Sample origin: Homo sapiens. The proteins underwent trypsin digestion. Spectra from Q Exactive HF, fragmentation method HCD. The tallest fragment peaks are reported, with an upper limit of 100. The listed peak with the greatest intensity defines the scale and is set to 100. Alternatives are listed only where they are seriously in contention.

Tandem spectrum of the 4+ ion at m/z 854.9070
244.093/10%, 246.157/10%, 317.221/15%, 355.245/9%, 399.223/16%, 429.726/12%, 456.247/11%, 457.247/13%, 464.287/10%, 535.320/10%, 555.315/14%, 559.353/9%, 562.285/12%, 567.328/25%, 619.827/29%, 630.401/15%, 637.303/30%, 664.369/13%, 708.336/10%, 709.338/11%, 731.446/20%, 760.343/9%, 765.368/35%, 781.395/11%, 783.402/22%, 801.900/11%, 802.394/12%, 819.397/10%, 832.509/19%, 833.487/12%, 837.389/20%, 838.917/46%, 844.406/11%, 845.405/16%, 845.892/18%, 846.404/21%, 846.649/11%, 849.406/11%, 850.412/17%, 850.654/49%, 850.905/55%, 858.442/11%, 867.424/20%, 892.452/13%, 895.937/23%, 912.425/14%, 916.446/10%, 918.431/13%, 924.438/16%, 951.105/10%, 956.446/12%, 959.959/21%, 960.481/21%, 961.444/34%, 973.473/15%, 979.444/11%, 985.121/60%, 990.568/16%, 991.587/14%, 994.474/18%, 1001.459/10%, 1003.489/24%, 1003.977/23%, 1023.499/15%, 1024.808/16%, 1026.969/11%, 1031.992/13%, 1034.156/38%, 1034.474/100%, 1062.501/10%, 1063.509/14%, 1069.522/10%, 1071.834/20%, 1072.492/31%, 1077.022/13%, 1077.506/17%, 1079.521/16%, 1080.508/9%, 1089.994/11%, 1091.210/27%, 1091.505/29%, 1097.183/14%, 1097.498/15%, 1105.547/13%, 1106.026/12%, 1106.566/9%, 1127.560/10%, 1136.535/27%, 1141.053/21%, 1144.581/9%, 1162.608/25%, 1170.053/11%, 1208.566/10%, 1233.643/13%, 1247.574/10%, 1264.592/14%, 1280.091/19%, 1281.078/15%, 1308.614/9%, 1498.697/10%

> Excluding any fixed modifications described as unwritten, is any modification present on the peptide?
Yep: carbamidomethylation on H23.

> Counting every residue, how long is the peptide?
Length: 29 residues.

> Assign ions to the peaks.
317.221 is y3 +LGK | 464.287 is y4 +F | 535.320 is y5 +A | 664.369 is y6 +E | 858.442 is y7 +H[+57.0215] | 429.726 is y7^2 | 973.473 is y8 +D | 1136.535 is y9 +Y | 1264.592 is y10 +Q | 1498.697 is y12 +SF | 1089.994 is y18^2 | 355.245 is b3 +VVR | 567.328 is b5 +PD | 783.402 is b7 +SE | 619.827 is b11^2 | 781.395 is b14^2 +PPE | 838.917 is b15^2 +D | 895.937 is b16^2 +N | 959.959 is b17^2 +Q | 1003.489 is b18^2 +S | 1077.022 is b19^2 +F | 1141.053 is b20^2 +Q | 1280.091 is b22^2 +YD | 918.431 is b23^3 +H[+57.0215] | 961.444 is b24^3 +E | 985.121 is b25^3 +A | 1034.156 is b26^3 +F | 1071.834 is b27^3 +L | 956.446 is y8-NH3 | 1247.574 is y10-NH3 | 1308.614 is y22-H2O^2 | 994.474 is b18-H2O^2 | 850.412 is parent-H2O^4 | 850.654 is parent-NH3^4 | 850.905 is parent-NH3^4+i

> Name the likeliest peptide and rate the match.
VVRPDSELGERPPEDNQSFQYDH[+57.0215]EAFLGK - 85%

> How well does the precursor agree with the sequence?
m/z calculated: 854.9090. Resulting error: -2.3 ppm.